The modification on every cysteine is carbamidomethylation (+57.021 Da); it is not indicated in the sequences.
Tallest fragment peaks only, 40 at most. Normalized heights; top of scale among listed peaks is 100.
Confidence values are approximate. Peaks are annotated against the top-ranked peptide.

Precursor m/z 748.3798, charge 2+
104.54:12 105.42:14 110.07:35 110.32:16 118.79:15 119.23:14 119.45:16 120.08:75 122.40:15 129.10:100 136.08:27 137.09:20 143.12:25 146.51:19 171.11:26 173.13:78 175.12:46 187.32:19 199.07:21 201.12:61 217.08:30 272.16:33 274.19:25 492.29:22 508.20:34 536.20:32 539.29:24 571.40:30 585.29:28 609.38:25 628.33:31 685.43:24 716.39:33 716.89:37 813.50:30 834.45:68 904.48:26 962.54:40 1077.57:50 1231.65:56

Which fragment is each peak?
m/z 175.12: y1 +R
m/z 274.19: y2 +V
m/z 492.29: y4 +FA
m/z 834.45: y7 +NVE
m/z 962.54: y8 +K
m/z 1077.57: y9 +D
m/z 539.29: y9++
m/z 201.12: b2 +SI
m/z 272.16: b3 +A
m/z 1231.65: y11-CH4SO
m/z 173.13: a2
m/z 716.39: p-CH4SO++
m/z 120.08: immonium F
m/z 716.89: p-CH4SO++ 13C

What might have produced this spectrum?
- SIAM(+15.99)DKNVEFAVR: very strong

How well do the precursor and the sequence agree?
Theoretical m/z 748.3823; mass error -3.4 ppm.